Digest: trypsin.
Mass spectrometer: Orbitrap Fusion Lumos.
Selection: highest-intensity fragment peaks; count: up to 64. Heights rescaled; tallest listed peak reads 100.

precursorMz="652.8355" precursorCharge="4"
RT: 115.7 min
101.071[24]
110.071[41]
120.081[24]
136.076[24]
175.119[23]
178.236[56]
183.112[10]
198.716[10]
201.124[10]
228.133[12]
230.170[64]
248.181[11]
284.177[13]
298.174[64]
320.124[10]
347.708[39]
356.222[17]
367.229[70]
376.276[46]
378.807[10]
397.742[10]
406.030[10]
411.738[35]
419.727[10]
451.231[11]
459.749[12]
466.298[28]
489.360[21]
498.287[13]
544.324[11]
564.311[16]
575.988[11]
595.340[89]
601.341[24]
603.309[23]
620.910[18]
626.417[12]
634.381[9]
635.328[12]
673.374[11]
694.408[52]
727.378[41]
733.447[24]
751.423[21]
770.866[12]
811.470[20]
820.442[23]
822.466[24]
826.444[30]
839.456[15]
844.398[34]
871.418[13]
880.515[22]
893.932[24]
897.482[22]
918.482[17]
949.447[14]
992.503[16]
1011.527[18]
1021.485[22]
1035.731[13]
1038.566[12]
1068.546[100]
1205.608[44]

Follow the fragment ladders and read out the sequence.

The neutral mass calculated from the precursor m/z 652.8355 and charge 4+ is 2607.313 Da.

y ladder, read from the C-terminal end, beginning with water plus a proton (19.018):
y1 175.119: +156.101 = R
y3 451.231: +276.112 = perhaps E + F (order unknown)
y4 564.311: +113.080 = L/I
y5 727.378: +163.067 = Y
y6 826.444: +99.066 = V
y7 897.482: +71.038 = A
y8 1011.527: +114.045 = N
y9 1068.546: +57.019 = G
y10 1205.608: +137.062 = H
Interval from the last y ion to the full peptide (MH+): 1402.71 = a gap that this step does not resolve

b-ion ladder, read starting at the N-terminus, from a single proton (1.007):
b1 367.229: +366.222 = H with the terminal +229.16
b2 466.298: +99.069 = V
b3 595.340: +129.042 = E
b4 694.408: +99.068 = V
b5 822.466: +128.058 = Q

Given the precursor mass, the b ion at 822.466 and the y ion at 1205.608 break bonds that are 581.25 apart: a gap that this step does not resolve

Together the steps give (+229.16)-HVEVQ<581.25>HGNAVYL<276.112>R, with each open stretch written as its mass. L = Leu or Ile.

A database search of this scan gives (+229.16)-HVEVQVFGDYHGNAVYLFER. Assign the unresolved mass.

581.25: VFGDY, 581.249 by calculation
276.112: FE, 276.111 by calculation
Peptide mass: 2607.307 Da (calculated).

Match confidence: firm, 99%
Annotated peaks: 101.071: imm Q, 110.071: imm H, 120.081: imm F, 136.076: imm Y, 175.119: y1, 228.133: internal-VQ, 230.170: intact tag, 298.174: b3++, 320.124: internal-FGD, 347.708: b4++, 367.229: b1, 411.738: b5++, 451.231: y3, 466.298: b2, 564.311: y4, 595.340: b3, 603.309: y10++, 694.408: b4, 727.378: y5, 770.866: y13++, 822.466: b5, 826.444: y6, 844.398: y14++, 893.932: y15++, 897.482: y7, 949.447: y16-NH3++, 1011.527: y8, 1068.546: y9, 1205.608: y10